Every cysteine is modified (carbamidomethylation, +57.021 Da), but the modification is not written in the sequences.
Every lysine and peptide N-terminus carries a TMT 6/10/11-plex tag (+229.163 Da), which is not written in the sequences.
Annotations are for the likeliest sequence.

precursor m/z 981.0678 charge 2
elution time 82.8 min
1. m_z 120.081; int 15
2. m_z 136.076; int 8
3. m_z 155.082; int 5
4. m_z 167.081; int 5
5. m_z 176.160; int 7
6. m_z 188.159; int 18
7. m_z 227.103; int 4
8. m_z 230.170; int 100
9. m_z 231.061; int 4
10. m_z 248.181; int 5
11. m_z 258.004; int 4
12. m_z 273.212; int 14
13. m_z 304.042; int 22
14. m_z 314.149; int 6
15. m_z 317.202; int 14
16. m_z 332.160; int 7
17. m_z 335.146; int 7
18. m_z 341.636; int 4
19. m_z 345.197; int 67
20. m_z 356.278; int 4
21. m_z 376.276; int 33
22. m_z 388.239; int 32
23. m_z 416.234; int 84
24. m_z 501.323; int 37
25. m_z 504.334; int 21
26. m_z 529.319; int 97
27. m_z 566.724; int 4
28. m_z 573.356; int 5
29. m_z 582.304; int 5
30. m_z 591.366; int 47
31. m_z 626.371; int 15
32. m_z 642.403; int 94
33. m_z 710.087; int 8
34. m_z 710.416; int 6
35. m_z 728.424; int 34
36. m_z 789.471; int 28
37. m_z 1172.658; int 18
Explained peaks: 376.276 is y1; 504.334 is y2; 591.366 is y3; 728.424 is y4; 1172.658 is y8; 345.197 is b1; 416.234 is b2; 529.319 is b3; 642.403 is b4; 789.471 is b5; 573.356 is y3-H2O; 710.416 is y4-H2O; 317.202 is a1; 388.239 is a2; 501.323 is a3; 314.149 is FPS-H2O internal; 332.160 is FPS internal; 582.304 is PSFIH internal; 120.081 is imm F; 230.170 is tag ion
Rank 1: DAILFPSFIHSQK (0.50); alternatively DALLFPSFIHSQK (0.50)
These differ only by I and L, which have the same mass.
Observed mass: 1960.121 Da

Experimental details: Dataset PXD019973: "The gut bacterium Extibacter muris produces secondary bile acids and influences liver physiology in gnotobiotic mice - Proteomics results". organism=Mus musculus. Sample details: material: liver. Enzyme used for proteolysis: trypsin. Spectra from Q Exactive HF.